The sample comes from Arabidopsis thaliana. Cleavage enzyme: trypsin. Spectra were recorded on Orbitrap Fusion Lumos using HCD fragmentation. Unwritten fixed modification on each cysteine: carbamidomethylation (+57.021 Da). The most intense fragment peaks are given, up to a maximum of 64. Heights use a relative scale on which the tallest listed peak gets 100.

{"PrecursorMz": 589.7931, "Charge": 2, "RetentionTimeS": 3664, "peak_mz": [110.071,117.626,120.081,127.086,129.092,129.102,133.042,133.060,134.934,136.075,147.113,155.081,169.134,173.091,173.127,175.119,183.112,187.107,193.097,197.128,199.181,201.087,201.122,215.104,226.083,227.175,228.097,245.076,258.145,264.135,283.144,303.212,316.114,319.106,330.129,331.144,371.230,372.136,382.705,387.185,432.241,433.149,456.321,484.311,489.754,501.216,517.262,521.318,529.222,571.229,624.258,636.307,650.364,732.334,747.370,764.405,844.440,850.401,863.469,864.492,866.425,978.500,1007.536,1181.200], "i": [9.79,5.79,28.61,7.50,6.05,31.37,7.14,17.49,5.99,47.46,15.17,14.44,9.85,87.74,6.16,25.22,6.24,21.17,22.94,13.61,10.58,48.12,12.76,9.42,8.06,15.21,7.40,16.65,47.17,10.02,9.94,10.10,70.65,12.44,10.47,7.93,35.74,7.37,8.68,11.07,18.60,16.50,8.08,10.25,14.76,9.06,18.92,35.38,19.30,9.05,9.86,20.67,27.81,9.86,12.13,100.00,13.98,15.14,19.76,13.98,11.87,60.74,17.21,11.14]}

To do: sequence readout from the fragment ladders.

For precursor m/z 589.7931 and charge 2+: neutral mass 1177.572 Da.

We read the y series from the C-terminus, starting from water plus a proton (19.018):
y1 147.113: +128.095 = K
y2 303.212: +156.099 = R
y4 521.318: +218.106 = a gap that fits A + F (order open)
y5 650.364: +129.046 = E
y6 764.405: +114.041 = N
y7 863.469: +99.064 = V
y8 978.500: +115.031 = D
Step from the last y ion to MH+: 200.08 = a gap that fits A + E (order open)

b ladder as read from the N-terminus, with a proton (1.007) as the base:
b2 201.087: +200.080 = a gap that fits A + E (order open)
b3 316.114: +115.027 = D
b5 529.222: +213.108 = a gap that fits G + R, or N + V (order open)

Putting the steps together: (200.080 Da)DVNE(218.106 Da)RK. This is not a full sequence.

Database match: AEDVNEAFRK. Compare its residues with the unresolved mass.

Gap 200.080 -> AE (200.080)
Gap 218.106 -> AF (218.106)
The peptide's calculated mass is 1177.573 Da.

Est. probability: 0.99
Explained peaks:
147.113 y1
303.212 y2
521.318 y4
650.364 y5
764.405 y6
382.705 y6++
863.469 y7
432.241 y7++
978.500 y8
489.754 y8++
201.087 b2
316.114 b3
529.222 b5
129.102 y1-H2O
173.091 a2
187.107 int DV-CO
215.104 int DV
245.076 int ED
120.081 imm F